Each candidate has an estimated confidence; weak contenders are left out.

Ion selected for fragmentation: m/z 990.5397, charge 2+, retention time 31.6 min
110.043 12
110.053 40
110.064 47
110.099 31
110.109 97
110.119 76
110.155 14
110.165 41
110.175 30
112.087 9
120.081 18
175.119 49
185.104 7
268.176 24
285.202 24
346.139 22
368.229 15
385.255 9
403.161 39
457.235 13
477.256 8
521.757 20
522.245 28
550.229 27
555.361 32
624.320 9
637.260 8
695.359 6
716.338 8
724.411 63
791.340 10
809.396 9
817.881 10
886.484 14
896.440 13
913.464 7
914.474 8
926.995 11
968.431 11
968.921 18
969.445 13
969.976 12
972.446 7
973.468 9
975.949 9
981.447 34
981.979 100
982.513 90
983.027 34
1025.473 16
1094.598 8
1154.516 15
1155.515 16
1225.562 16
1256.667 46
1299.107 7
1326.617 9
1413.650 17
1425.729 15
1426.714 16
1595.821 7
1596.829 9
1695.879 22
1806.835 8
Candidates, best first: {"KRPLNDLQEMAEGLPIR": "high"}
Mods: none
Precursor error: +1.3 ppm
Backbone bonds with an ion: 6 of 16
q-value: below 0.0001
Protein: Transcription termination factor Rho (rho, B2UR37)
Residues: 67-83
Observed mass: 1979.065 Da
Residues whose order the peaks leave open: K1-R2, P3-D6, L7-E9, M10-E12, G13-L14, P15-I16
Peak assignments: Imm-R-NH3 112.087 | y1 175.119 | b2-NH3 268.176 | b2 285.202 | y3-NH3 368.229 | y3 385.255 | y5 555.361 | b6 724.411 | y8 886.484 | b9 1094.598 | y11 1256.667 | b12 1425.729 | b14 1595.821 | b14 isotope 1596.829 | y15 1695.879

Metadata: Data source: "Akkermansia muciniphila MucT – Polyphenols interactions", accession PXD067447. In terms of species, the sample is from Akkermansia muciniphila ATCC BAA-835. Sample conditions: strain: MucT (ATCC BAA-835); material: cells; medium: basal medium; treatment: vehicle control; time: 21 h. Digestion was done with trypsin. The fragmentation method was HCD, and the measurements were made on Orbitrap Exploris 480.